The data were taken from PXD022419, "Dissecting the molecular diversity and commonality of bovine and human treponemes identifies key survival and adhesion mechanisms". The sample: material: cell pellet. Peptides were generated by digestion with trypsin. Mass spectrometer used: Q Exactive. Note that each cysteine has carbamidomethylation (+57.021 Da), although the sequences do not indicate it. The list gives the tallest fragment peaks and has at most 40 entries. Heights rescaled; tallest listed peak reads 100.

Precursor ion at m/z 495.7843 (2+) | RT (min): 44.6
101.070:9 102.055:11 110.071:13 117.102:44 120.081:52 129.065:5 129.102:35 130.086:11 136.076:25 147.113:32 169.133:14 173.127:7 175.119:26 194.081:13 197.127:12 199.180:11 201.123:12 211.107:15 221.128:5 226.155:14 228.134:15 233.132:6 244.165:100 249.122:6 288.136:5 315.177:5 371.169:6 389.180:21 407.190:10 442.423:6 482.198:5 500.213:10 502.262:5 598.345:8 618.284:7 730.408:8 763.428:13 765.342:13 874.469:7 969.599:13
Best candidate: VQGTFTLPK, 0.90
Mass error: -0.5 ppm | Backbone bonds with an ion: 3 of 8 | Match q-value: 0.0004 | Precursor neutral mass: 989.554 Da | Residues whose order the peaks leave open: V1-Q2, G3-L7
Fragment assignments:
101.070 9 immonium Q
102.055 11 ?
110.071 13 ?
117.102 44 ?
120.081 52 immonium F
129.065 5 ?
129.102 35 y1-H2O
130.086 11 y1-NH3
136.076 25 ?
147.113 32 y1
169.133 14 ?
173.127 7 ?
175.119 26 ?
194.081 13 ?
197.127 12 ?
199.180 11 ?
201.123 12 ?
211.107 15 b2-NH3
221.128 5 ?
226.155 14 y2-H2O
228.134 15 b2
233.132 6 ?
244.165 100 y2
249.122 6 ?
288.136 5 ?
315.177 5 ?
371.169 6 ?
389.180 21 ?
407.190 10 internal-GTFT
442.423 6 ?
482.198 5 ?
500.213 10 ?
502.262 5 ?
598.345 8 ?
618.284 7 ?
730.408 8 ?
763.428 13 y7
765.342 13 ?
874.469 7 y8-NH3
969.599 13 ?